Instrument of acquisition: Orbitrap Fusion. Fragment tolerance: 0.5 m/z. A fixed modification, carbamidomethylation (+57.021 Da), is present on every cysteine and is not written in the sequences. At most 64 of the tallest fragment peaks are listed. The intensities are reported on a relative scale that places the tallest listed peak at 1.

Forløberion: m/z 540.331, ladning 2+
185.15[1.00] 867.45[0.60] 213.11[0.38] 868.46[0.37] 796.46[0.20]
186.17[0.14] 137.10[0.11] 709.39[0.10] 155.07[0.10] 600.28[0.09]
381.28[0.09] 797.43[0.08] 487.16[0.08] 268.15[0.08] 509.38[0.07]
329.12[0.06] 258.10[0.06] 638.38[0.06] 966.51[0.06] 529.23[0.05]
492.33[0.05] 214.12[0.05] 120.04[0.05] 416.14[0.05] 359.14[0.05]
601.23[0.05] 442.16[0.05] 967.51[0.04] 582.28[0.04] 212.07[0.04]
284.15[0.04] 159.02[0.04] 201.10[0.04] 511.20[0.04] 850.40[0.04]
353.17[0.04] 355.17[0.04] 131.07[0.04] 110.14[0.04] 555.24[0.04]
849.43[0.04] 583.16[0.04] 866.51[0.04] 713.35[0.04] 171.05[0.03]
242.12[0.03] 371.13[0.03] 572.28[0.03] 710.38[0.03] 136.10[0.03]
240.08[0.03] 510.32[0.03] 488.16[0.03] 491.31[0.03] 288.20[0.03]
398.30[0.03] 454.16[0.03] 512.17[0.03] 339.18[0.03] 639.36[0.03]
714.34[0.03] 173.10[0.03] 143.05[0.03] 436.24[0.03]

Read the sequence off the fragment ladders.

Precursor m/z 540.331, charge 2+, neutral mass 1078.647 Da.

y ions, from the C-terminus, starting at water plus a proton (19.018):
y ion 155.07: +136.05 = a gap (residues unknown)
y ion 268.15: +113.08 = L/I
y ion 381.28: +113.13 = L/I
y ion 509.38: +128.10 = K/Q
y ion 638.38: +129.00 = E
y ion 709.39: +71.01 = A
y ion 796.46: +87.07 = S
y ion 867.45: +70.99 = A
y ion 966.51: +99.06 = V
From the end of the y ladder to the whole peptide (MH+): 113.14 = L/I

b series (read from the N-terminus; start 1.007, a proton):
b2 213.11: +212.10 = a gap that could be D + P, or L/I + V
b3 284.15: +71.04 = A
b4 371.13: +86.98 = S
b5 442.16: +71.03 = A

Together the steps give LVASAE(K/Q)LL[136.05 Da], with each open stretch written as its mass. Any L could be I.

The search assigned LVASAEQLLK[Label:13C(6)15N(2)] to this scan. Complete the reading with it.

136.05 = K[Label:13C(6)15N(2)] (calculated 136.109)
The peptide's calculated mass is 1078.648 Da.

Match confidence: firm, 99%
Identified fragments:
137.10  y1-18
155.07  y1
185.15  a2
213.11  b2
268.15  y2
284.15  b3
353.17  b4-18
355.17  y6^2
371.13  b4
381.28  y3
442.16  b5
491.31  y4-18
492.33  y4-17
509.38  y4
638.38  y5
639.36  y5 iso1
709.39  y6
710.38  y6 iso1
796.46  y7
797.43  y7 iso1
849.43  y8-18
850.40  y8-17
867.45  y8
868.46  y8 iso1
966.51  y9
967.51  y9 iso1